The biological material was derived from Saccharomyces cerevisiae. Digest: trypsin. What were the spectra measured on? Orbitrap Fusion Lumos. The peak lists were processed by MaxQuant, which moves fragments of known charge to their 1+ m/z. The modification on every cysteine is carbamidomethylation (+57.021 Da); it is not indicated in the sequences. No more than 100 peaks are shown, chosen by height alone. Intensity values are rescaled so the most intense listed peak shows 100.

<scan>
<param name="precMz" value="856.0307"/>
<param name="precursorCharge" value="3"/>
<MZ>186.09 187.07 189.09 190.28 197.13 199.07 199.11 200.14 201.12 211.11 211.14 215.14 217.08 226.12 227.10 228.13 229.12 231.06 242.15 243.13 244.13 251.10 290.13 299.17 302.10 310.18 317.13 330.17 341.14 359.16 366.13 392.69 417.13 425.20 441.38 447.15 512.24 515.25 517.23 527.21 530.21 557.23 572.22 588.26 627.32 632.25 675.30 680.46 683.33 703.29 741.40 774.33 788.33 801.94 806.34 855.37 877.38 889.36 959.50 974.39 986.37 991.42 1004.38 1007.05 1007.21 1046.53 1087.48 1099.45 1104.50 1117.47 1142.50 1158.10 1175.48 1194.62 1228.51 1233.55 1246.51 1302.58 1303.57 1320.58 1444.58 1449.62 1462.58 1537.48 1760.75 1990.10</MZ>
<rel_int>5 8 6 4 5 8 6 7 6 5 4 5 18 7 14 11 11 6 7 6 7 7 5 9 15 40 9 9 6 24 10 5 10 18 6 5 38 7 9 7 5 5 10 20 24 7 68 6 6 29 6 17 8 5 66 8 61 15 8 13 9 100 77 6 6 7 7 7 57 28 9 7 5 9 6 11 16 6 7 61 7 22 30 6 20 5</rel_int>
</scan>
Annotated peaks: 186.09 NA internal, 187.07 AD internal, 189.09 ES-28 internal, 199.07 ES-18 internal, 200.14 LN-28 internal, 201.12 DL-28 internal, 215.14 LE-28 internal, 217.08 ES internal, 226.12 b2-18, 227.10 b2-17, 228.13 LN internal, 229.12 DL internal, 231.06 DD internal, 243.13 LE internal, 244.13 b2, 251.10 YS internal, 299.17 LNA internal, 302.10 DAD internal, 310.18 y2, 317.13 NAM internal, 330.17 LES internal, 341.14 b3-18, 359.16 b3, 366.13 YSD internal, 417.13 DADD internal, 425.20 y3, 512.24 y4, 517.23 b5, 588.26 b6, 675.30 y5, 703.29 b7, 774.33 b8, 806.34 y6, 877.38 y7, 889.36 b9, 974.39 y8-17, 986.37 b10-18, 991.42 y8, 1004.38 b10, 1087.48 y9-17, 1099.45 b11-18, 1104.50 y9, 1117.47 b11, 1228.51 b12-18, 1233.55 y10, 1246.51 b12, 1302.58 y11-18, 1320.58 y11, 1444.58 b14-18, 1449.62 y12, 1462.58 b14, 1760.75 b17
Leading candidate: DKDSAADADDLESELNAMYSDYK
Assignment confidence: confident, 99%
Mods: none
Chemical formula: C106H160N26O46S
Calculated mass: 2565.0701 Da
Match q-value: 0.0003
Organism: Saccharomyces cerevisiae
Measured neutral mass: 2565.070 Da
Order not fixed by the main ion series: D1-K2, S4-A5, Y22-K23